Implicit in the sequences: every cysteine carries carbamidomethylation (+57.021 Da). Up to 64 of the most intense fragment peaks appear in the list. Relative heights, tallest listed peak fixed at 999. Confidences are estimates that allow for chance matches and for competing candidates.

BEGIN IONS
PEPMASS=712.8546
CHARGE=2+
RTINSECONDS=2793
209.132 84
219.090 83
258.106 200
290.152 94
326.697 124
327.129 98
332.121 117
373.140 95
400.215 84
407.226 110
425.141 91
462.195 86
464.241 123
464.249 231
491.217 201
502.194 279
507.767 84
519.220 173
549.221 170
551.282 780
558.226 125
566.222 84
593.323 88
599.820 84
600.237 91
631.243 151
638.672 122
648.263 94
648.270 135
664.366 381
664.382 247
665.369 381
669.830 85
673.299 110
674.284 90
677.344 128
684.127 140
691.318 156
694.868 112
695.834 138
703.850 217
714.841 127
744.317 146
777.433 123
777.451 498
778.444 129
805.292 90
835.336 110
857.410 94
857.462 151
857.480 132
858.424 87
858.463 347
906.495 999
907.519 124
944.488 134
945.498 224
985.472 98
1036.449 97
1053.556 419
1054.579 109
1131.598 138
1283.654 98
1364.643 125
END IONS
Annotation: {"407.226": "y3", "464.249": "y4", "551.282": "y5", "664.366": "y6", "777.451": "y7", "906.495": "y8", "1053.556": "y9", "677.344": "y12++", "258.106": "b3", "519.220": "b5", "648.263": "b6", "502.194": "b5-NH3", "631.243": "b6-NH3", "744.317": "b7-NH3", "857.410": "b8-NH3", "703.850": "p-H2O++"}
Proposed sequence: AADNFELLSGPYK
Reliability: very strong
PTMs: none
Molecular formula: C65H97N15O21
Theoretical neutral mass: 1423.6983 Da
Precursor error: -2.6 ppm
Explained intensity: 44%
Cleavages seen: 9 of 12
Species: Candidatus Lokiarchaeum
Measured neutral mass: 1423.695 Da

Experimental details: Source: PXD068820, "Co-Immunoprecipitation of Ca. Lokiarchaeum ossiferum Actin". Sample organism: Candidatus Lokiarchaeum ossiferum. Protease used: trypsin. The instrument used was timsTOF HT.